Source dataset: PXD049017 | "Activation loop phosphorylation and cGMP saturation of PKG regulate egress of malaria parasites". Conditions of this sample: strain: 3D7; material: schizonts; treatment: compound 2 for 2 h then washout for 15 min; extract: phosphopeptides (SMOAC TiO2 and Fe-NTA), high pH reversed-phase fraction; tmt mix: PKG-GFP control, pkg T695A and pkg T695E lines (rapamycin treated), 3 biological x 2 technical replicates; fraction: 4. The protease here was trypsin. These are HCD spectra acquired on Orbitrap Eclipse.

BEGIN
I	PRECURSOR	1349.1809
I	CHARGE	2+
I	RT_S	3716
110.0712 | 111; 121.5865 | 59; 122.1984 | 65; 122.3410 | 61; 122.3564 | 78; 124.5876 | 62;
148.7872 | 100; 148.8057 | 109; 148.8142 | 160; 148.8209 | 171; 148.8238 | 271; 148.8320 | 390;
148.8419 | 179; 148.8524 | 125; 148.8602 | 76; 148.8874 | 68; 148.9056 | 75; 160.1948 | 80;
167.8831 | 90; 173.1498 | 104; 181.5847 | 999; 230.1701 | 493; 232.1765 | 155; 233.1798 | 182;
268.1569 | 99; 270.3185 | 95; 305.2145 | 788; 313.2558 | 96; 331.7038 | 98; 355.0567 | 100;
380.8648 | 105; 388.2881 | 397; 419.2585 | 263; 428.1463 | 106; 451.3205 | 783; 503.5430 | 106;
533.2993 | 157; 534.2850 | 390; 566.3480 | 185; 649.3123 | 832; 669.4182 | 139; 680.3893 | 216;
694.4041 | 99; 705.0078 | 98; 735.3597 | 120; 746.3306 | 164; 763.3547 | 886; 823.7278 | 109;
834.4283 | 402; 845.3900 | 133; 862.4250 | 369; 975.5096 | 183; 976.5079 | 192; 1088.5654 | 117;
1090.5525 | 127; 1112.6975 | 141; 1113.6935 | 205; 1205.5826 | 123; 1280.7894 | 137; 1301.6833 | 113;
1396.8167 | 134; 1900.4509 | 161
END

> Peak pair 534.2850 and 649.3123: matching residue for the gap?
A gap of 115.0273 fits aspartate (D), residue mass 115.0269.

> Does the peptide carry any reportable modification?
Yes, as follows: a TMTpro tag on the N-terminus, phosphorylation on S10, a TMTpro tag on K12 and a TMTpro tag on K15.

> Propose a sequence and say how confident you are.
(tmtpro)-NDDNVINDDS(ph)VK(tmtpro)NDK(tmtpro)
Assignment confidence: very strong

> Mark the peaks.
{"305.2145": "tag ion", "419.2585": "b1", "451.3205": "y1", "534.2850": "b2", "566.3480": "y2", "649.3123": "b3", "680.3893": "y3", "735.3597": "a4", "746.3306": "b4-17", "763.3547": "b4", "834.4283": "a5", "845.3900": "b5-17", "862.4250": "b5", "975.5096": "b6", "976.5079": "b6 isotope", "1112.6975": "y4", "1280.7894": "y6-98"}

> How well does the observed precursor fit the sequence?
That is an error of -0.1 ppm, since the calculated m/z is 1349.1811.

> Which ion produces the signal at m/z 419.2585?
Ion b1 is the peak at m/z 419.2585: the first residue (N), charge 1+.

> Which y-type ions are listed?
y1, y2, y3 and y4.

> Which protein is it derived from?
Probable cytosolic iron-sulfur protein assembly protein CIAO1 homolog (PF3D7_1209400, Q8I5V5), residues 258 to 272.